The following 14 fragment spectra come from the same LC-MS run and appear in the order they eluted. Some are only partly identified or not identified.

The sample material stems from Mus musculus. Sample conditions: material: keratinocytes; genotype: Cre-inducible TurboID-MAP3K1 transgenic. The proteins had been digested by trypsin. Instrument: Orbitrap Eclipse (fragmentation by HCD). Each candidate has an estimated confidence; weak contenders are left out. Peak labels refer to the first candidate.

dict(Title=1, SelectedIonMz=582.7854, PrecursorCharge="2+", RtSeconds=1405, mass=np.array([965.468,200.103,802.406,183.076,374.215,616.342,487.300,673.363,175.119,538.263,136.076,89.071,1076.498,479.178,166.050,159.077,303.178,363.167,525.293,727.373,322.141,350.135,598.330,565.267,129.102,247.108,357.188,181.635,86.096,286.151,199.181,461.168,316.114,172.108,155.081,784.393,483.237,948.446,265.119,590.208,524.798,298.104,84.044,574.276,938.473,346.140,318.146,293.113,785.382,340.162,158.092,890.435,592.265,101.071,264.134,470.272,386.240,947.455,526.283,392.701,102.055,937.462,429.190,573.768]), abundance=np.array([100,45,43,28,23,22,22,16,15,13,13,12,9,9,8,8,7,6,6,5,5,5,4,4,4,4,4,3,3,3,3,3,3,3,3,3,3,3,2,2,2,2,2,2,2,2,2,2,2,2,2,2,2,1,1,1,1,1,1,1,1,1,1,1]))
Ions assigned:
* 175.12 = y1
* 303.18 = y2
* 374.22 = y3
* 487.30 = y4
* 616.34 = y5
* 802.41 = y6
* 965.47 = y7
* 483.24 = y7^2
* 200.10 = b2
* 363.17 = b3
* 158.09 = y1-17
* 286.15 = y2-17
* 357.19 = y3-17
* 470.27 = y4-17
* 598.33 = y5-18
* 784.39 = y6-18
* 785.38 = y6-17
* 392.70 = y6-18^2
* 947.46 = y7-18
* 948.45 = y7-17
* 1076.50 = y8-17
* 538.26 = y8-18^2
* 183.08 = b2-17
* 346.14 = b3-17
* 172.11 = a2
* 574.28 = prec-17^2
* 298.10 = int E[Carbamidomethyl]E-18
* 316.11 = int E[Carbamidomethyl]E
* 322.14 = int YE[Carbamidomethyl]-28
* 350.14 = int YE[Carbamidomethyl]
* 461.17 = int YE[Carbamidomethyl]E-18
* 479.18 = int YE[Carbamidomethyl]E
* 592.27 = int YE[Carbamidomethyl]EI
* 84.04 = immonium E-18
* 86.10 = immonium L/I
* 101.07 = immonium Q
* 102.06 = immonium E
* 136.08 = immonium Y
Hits:
* AQYE[Carbamidomethyl]EIAQR (0.70)
Measured neutral mass: 1163.556 Da

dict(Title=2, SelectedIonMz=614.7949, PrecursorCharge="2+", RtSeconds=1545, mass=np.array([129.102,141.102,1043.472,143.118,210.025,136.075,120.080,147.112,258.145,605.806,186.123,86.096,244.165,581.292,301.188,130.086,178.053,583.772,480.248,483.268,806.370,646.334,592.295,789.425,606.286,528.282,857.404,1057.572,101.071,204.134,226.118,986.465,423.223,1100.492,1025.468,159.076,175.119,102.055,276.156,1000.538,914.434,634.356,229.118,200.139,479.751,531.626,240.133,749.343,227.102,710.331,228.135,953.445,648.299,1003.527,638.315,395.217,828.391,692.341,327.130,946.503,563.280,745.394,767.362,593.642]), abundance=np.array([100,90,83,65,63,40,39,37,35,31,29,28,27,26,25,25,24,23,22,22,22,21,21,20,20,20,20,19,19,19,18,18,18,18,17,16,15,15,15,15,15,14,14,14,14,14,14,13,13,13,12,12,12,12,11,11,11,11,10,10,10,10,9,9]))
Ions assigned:
* 147.11 = y1
* 276.16 = y2
* 423.22 = y3
* 480.25 = y4
* 581.29 = y5
* 710.33 = y6
* 857.40 = y7
* 986.47 = y8
* 1043.47 = y9
* 186.12 = b1
* 648.30 = b5
* 749.34 = b6
* 806.37 = b7
* 953.45 = b8
* 129.10 = y1-18
* 130.09 = y1-17
* 258.15 = y2-18
* 563.28 = y5-18
* 1025.47 = y9-18
* 226.12 = b2-17
* 606.29 = prec-17^2
* 102.06 = immonium E
* 120.08 = immonium F
Hits:
* [Carbamidomethyl]-KGEFETGFEK (0.35)
* K[Carbamidomethyl]GEFETGFEK (0.25)
* KGE[Carbamidomethyl]FETGFEK (0.10)
* KGEFE[Carbamidomethyl]TGFEK (0.05)
Positional isomers that this scan does not fully resolve.
Measured neutral mass: 1227.575 Da

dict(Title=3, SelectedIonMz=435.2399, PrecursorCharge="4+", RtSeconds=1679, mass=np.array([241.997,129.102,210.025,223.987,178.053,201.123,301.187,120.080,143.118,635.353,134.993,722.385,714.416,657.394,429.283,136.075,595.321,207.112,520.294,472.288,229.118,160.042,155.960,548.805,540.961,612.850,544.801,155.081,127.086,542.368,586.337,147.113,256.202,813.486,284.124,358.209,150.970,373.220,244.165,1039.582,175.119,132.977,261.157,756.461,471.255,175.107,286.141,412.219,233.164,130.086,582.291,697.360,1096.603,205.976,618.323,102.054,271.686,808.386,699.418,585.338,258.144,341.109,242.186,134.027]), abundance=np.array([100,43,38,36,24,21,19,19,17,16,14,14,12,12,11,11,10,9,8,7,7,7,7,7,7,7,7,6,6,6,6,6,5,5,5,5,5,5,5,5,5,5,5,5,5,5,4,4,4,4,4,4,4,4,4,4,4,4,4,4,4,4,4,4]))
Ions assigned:
* 147.11 = y1
* 244.17 = y2
* 301.19 = y3
* 429.28 = y4
* 542.37 = y5
* 271.69 = y5^2
* 714.42 = y6
* 813.49 = y7
* 1039.58 = y9
* 520.29 = y9^2
* 1096.60 = y10
* 548.81 = y10^2
* 612.85 = y11^2
* 229.12 = b2
* 286.14 = b3
* 129.10 = y1-18
* 130.09 = y1-17
* 201.12 = a2
* 258.14 = a3
* 284.12 = int GPE
* 412.22 = int KGPE
* 471.26 = int D[Carbamidomethyl]IKG
* 102.05 = immonium E
Hits:
* VEGDIKGPEVD[Carbamidomethyl]IKGPK (0.25)
* VEGDLKGPEVD[Carbamidomethyl]IKGPK (0.25)
* VEGDIKGPE[Carbamidomethyl]VDIKGPK (0.25)
Measured neutral mass: 1736.930 Da

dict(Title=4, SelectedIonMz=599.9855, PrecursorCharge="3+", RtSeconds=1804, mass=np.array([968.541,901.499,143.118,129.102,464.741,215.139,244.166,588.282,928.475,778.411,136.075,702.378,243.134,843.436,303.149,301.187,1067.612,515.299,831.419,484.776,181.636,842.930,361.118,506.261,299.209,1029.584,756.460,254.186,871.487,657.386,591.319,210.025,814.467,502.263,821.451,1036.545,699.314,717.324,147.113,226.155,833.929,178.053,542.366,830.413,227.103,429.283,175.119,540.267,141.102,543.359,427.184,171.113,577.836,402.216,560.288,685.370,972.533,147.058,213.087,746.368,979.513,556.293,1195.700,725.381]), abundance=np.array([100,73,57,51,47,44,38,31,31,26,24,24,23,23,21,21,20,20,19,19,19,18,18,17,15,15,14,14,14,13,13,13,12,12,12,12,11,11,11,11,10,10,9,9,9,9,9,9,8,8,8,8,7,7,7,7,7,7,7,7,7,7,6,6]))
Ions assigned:
* 147.11 = y1
* 244.17 = y2
* 301.19 = y3
* 429.28 = y4
* 542.37 = y5
* 657.39 = y6
* 756.46 = y7
* 871.49 = y8
* 968.54 = y9
* 484.78 = y9^2
* 1067.61 = y10
* 778.41 = y14^2
* 842.93 = y15^2
* 243.13 = b2
* 830.41 = b7
* 129.10 = y1-18
* 226.16 = y2-18
* 833.93 = y15-18^2
* 215.14 = a2
* 299.21 = int IKG
* 402.22 = int MK[Carbamyl]V
* 427.18 = int PDVD
* 540.27 = int PDVDI
* 843.44 = y15^2 M+1
Hits:
* IEGEMK[Carbamyl]VPDVDIKGPK (0.65)
Measured neutral mass: 1796.935 Da

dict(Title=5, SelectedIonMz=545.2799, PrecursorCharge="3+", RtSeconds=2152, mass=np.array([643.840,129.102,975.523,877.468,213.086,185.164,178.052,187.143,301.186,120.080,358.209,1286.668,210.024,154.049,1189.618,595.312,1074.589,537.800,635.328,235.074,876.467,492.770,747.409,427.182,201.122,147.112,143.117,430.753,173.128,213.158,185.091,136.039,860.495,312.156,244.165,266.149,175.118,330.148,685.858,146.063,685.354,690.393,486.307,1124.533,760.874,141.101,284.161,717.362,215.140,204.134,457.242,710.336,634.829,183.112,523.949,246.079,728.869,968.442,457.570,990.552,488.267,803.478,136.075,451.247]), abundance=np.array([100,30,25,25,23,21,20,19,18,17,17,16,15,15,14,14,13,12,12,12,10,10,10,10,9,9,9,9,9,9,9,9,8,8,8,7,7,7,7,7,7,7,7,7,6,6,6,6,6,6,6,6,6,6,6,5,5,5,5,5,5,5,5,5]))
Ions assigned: none
Hits: not identified
Measured neutral mass: 1632.818 Da

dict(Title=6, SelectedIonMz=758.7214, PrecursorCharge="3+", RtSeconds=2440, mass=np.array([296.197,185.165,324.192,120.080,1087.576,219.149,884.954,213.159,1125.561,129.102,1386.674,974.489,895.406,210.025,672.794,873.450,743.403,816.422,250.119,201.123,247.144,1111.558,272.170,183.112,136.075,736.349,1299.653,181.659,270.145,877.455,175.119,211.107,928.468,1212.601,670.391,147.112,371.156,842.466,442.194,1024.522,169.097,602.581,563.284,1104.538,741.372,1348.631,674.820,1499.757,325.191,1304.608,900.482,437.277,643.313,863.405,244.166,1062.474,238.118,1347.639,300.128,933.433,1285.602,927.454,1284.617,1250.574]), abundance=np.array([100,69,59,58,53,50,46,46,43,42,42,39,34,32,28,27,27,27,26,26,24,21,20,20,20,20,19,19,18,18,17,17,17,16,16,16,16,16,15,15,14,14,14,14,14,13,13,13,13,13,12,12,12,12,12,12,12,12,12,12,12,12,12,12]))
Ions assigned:
* 147.11 = y1
* 877.46 = y7
* 1024.52 = y8
* 1111.56 = y9
* 1212.60 = y10
* 1299.65 = y11
* 1386.67 = y12
* 1499.76 = y13
* 884.95 = y16^2
* 928.47 = y17^2
* 247.14 = b2
* 129.10 = y1-18
* 741.37 = y13-18^2
* 219.15 = a2
* 270.15 = int PAT
* 120.08 = immonium F
Hits:
* VFTASPATISSTSFSE[Carbamidomethyl]DTLKK (0.30)
* VFTASPATISSTSFSED[Carbamidomethyl]TLKK (0.30)
* VFTASPATISSTSFSEDTLK[Carbamidomethyl]K (0.10)
Positional isomers that this scan does not fully resolve.
Measured neutral mass: 2273.142 Da

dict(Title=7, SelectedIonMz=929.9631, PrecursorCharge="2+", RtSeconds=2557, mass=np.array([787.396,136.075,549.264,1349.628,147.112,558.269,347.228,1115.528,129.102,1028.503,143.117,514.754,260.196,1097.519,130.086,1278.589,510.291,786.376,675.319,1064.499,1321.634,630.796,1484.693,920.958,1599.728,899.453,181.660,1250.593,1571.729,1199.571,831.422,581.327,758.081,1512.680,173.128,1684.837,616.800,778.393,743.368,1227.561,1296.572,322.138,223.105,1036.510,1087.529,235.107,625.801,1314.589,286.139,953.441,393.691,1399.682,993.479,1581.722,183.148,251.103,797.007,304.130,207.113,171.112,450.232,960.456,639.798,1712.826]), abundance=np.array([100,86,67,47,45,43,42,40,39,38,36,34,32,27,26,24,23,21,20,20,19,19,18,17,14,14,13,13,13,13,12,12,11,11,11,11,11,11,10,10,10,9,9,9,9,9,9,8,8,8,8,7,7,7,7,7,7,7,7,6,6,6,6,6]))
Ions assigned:
* 147.11 = y1
* 260.20 = y2
* 347.23 = y3
* 510.29 = y4
* 581.33 = y5
* 831.42 = y7
* 960.46 = y8
* 787.40 = y13^2
* 286.14 = b2
* 786.38 = b6
* 899.45 = b7
* 450.23 = b7^2
* 1028.50 = b8
* 514.75 = b8^2
* 1115.53 = b9
* 558.27 = b9^2
* 1278.59 = b10
* 639.80 = b10^2
* 1349.63 = b11
* 675.32 = b11^2
* 1512.68 = b12
* 1599.73 = b13
* 1712.83 = b14
* 129.10 = y1-18
* 130.09 = y1-17
* 778.39 = y13-18^2
* 1097.52 = b9-18
* 549.26 = b9-18^2
* 630.80 = b10-18^2
* 1581.72 = b13-18
* 1087.53 = a9
* 1250.59 = a10
* 1321.63 = a11
* 1484.69 = a12
* 1571.73 = a13
* 920.96 = prec-18^2
* 207.11 = int YA-28
* 223.11 = int SY-28
* 235.11 = int YA
* 251.10 = int SY
* 304.13 = int SYA-18
* 322.14 = int SYA
* 136.08 = immonium Y
Hits:
* ID[Carbamidomethyl]TRNELESYAYSLK (0.55)
* [Carbamidomethyl]-IDTRNELESYAYSLK (0.25)
Positional isomers that this scan does not fully resolve.
Measured neutral mass: 1857.912 Da

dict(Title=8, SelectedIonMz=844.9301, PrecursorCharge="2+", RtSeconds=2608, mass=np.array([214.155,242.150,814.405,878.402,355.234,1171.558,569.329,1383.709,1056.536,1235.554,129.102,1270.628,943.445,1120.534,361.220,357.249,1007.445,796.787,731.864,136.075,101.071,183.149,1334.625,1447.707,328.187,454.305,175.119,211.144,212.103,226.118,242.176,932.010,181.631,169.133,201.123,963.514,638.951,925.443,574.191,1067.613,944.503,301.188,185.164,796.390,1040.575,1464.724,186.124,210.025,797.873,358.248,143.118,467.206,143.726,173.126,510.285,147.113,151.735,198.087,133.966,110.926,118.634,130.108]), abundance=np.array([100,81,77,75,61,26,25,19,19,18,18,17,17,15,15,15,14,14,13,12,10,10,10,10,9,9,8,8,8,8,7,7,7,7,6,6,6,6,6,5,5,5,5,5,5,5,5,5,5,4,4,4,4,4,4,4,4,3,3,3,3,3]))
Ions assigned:
* 175.12 = y1
* 361.22 = y3
* 878.40 = y8
* 1007.45 = y9
* 1120.53 = y10
* 1235.55 = y11
* 1334.63 = y12
* 1447.71 = y13
* 242.15 = b2
* 355.23 = b3
* 454.31 = b4
* 569.33 = b5
* 814.41 = y8-64
* 943.45 = y9-64
* 1056.54 = y10-64
* 1171.56 = y11-64
* 1270.63 = y12-64
* 1383.71 = y13-64
* 101.07 = a1
* 214.16 = a2
* 328.19 = int LVD
Hits:
* [Carbamidomethyl]-AILVDLEPGTM[Oxidation]DSVR (0.60)
* [Carbamidomethyl]-AILVDLEP[Oxidation]GTMDSVR (0.15)
Positional isomers that this scan does not fully resolve.
Measured neutral mass: 1687.846 Da

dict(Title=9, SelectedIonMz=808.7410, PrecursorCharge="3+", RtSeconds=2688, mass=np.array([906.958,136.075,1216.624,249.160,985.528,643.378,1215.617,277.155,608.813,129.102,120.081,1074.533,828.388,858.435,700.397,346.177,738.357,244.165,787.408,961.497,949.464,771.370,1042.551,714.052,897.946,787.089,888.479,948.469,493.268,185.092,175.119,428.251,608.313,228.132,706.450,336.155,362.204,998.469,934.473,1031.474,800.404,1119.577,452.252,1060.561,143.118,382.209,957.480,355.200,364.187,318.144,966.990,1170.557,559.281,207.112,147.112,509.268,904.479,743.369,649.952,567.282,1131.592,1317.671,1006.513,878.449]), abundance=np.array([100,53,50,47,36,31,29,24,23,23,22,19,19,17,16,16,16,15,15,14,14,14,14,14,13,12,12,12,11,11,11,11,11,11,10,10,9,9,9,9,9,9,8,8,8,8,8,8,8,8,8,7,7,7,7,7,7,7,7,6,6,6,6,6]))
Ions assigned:
* 147.11 = y1
* 362.20 = y3
* 643.38 = y6
* 888.48 = y9
* 985.53 = y10
* 493.27 = y10^2
* 858.44 = y16^2
* 906.96 = y17^2
* 957.48 = y18^2
* 1074.53 = y20^2
* 277.16 = b2
* 364.19 = b3
* 129.10 = y1-18
* 897.95 = y17-18^2
* 948.47 = y18-18^2
* 346.18 = b3-18
* 249.16 = a2
* 185.09 = int PS
* 228.13 = int LN
* 318.14 = int SFT-18
* 336.16 = int SFT
* 355.20 = int PEK
* 452.25 = int PPEK
* 120.08 = immonium F
* 136.08 = immonium Y
Hits:
* YLSFTPPEKD[Carbamidomethyl]GFPSGTPALNTK (0.15)
* YLSFTPPE[Carbamidomethyl]KDGFPSGTPALNTK (0.15)
* YLSFTPPEK[Carbamidomethyl]DGFPSGTPALNTK (0.05)
Positional isomers that this scan does not fully resolve.
Measured neutral mass: 2423.201 Da

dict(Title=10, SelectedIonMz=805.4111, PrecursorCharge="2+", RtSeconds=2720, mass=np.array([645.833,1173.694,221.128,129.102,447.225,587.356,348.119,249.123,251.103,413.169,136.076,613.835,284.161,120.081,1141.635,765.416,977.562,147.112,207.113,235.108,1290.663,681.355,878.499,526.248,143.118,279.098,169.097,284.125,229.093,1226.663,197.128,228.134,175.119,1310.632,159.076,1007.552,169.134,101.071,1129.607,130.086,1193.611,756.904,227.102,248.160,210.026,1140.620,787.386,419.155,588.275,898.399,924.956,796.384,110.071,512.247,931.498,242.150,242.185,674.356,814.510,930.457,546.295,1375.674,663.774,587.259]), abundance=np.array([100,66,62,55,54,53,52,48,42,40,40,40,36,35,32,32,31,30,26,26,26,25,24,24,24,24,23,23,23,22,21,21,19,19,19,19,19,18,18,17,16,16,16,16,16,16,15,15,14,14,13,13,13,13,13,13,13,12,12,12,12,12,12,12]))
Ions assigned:
* 147.11 = y1
* 248.16 = y2
* 765.42 = y7
* 878.50 = y8
* 1007.55 = y9
* 1193.61 = y10
* 1290.66 = y11
* 645.83 = y11^2
* 681.36 = y12^2
* 249.12 = b2
* 129.10 = y1-18
* 130.09 = y1-17
* 1129.61 = y10-64
* 1226.66 = y11-64
* 613.84 = y11-64^2
* 221.13 = a2
* 413.17 = int PE[Carbamidomethyl]E
* 526.25 = int PE[Carbamidomethyl]EI
* 120.08 = immonium F
Hits:
* TFAPE[Carbamidomethyl]EISAM[Oxidation]VLTK (0.70)
Measured neutral mass: 1608.808 Da

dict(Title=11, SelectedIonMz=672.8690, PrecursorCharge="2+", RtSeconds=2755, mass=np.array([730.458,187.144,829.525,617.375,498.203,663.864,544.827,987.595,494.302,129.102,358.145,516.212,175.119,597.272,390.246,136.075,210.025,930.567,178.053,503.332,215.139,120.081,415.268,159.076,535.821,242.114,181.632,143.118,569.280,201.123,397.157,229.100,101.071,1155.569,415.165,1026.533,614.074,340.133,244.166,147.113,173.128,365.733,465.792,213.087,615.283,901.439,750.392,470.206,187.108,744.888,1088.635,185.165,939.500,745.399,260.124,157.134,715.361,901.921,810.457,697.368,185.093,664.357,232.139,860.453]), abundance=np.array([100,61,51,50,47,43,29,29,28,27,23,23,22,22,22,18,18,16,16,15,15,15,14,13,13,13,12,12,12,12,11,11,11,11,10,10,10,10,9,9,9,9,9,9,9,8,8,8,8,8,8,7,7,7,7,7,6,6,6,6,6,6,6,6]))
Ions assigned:
* 175.12 = y1
* 390.25 = y3
* 503.33 = y4
* 617.38 = y5
* 730.46 = y6
* 365.73 = y6^2
* 829.53 = y7
* 415.27 = y7^2
* 930.57 = y8
* 465.79 = y8^2
* 987.60 = y9
* 494.30 = y9^2
* 1088.64 = y10
* 544.83 = y10^2
* 358.15 = b3
* 415.17 = b4
* 516.21 = b5
* 615.28 = b6
* 535.82 = y10-18^2
* 340.13 = b3-18
* 397.16 = b4-18
* 498.20 = b5-18
* 597.27 = b6-18
* 229.10 = a2
* 663.86 = prec-18^2
* 664.36 = prec-17^2
* 159.08 = int TG
* 173.13 = int TV-28
* 187.14 = int IT-28
* 201.12 = int TV
* 215.14 = int IT
* 242.11 = int TGT-18
* 260.12 = int TGT
Hits:
* C[Pyro-carbamidomethyl]ITGTVLNISKR (0.75)
Measured neutral mass: 1343.723 Da

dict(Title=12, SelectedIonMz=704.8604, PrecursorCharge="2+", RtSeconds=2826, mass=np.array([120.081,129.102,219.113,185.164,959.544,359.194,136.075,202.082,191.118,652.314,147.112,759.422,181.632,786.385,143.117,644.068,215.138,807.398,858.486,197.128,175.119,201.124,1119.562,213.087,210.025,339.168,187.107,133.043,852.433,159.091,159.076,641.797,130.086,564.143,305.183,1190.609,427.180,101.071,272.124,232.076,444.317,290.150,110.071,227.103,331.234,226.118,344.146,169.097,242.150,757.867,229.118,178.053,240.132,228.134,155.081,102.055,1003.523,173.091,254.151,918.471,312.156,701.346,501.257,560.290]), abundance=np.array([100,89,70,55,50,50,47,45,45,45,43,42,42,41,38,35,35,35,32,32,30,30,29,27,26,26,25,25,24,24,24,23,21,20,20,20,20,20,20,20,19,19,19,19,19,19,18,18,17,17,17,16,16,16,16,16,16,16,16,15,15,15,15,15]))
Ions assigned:
* 147.11 = y1
* 331.23 = y3
* 444.32 = y4
* 759.42 = y6
* 858.49 = y7
* 959.54 = y8
* 1119.56 = y9
* 560.29 = y9^2
* 1190.61 = y10
* 219.11 = b2
* 290.15 = b3
* 129.10 = y1-18
* 130.09 = y1-17
* 201.12 = y2-17
* 191.12 = a2
* 102.06 = immonium E
* 120.08 = immonium F
* 133.04 = immonium C(cam)
Hits:
* FAAC[Carbamidomethyl]TVEE[Carbamidomethyl]ILAK (0.40)
* FAAC[Carbamidomethyl]TVE[Carbamidomethyl]EILAK (0.35)
Positional isomers that this scan does not fully resolve.
Measured neutral mass: 1407.706 Da

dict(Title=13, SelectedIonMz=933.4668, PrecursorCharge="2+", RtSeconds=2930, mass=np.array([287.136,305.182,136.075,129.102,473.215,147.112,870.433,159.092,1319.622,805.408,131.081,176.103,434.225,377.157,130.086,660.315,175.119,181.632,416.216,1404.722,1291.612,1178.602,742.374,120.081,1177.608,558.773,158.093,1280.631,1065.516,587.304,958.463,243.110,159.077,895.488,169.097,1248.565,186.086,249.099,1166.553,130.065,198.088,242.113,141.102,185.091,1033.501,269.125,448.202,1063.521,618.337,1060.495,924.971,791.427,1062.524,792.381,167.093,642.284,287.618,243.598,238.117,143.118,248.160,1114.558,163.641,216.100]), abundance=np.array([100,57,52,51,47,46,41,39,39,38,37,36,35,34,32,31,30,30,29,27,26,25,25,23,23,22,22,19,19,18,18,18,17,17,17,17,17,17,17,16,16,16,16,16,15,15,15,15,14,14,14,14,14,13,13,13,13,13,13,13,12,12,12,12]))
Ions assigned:
* 147.11 = y1
* 248.16 = y2
* 305.18 = y3
* 434.23 = y4
* 618.34 = y6
* 805.41 = y14^2
* 742.37 = b6
* 870.43 = b7
* 1033.50 = b8
* 1319.62 = b11
* 660.32 = b11^2
* 129.10 = y1-18
* 130.09 = y1-17
* 416.22 = y4-18
* 558.77 = b9-18^2
* 269.13 = int TNA-18
* 287.14 = int TNA
* 136.08 = immonium Y
Hits:
* [Formyl]-IDSRLEQYTNAIEGTK (0.80)
Measured neutral mass: 1864.919 Da

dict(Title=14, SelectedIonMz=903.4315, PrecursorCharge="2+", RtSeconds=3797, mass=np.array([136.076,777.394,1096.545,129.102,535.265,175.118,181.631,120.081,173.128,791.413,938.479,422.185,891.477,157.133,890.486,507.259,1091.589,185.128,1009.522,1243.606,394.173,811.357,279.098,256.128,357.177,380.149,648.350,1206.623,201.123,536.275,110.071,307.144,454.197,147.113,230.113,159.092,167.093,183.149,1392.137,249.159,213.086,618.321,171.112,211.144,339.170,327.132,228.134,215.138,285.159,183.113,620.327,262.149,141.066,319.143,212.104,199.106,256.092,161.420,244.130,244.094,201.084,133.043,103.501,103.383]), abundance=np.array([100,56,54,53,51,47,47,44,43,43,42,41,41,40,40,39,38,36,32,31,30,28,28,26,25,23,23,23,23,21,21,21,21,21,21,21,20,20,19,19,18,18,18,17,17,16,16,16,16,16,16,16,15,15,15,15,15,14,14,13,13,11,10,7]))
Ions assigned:
* 175.12 = y1
* 262.15 = y2
* 422.19 = y3
* 535.27 = y4
* 648.35 = y5
* 777.39 = y6
* 890.49 = y7
* 199.11 = b2
* 256.13 = b3
* 357.18 = b4
* 339.17 = b4-18
* 454.20 = b5-18
* 171.11 = a2
* 228.13 = a3
* 133.04 = immonium C(cam)
Hits:
* [Formyl]-GLGTDEDSLIEIIC[Carbamidomethyl]SR (0.85)
Precursor error: -1.6 ppm
Taxon: Mus musculus
Measured neutral mass: 1804.848 Da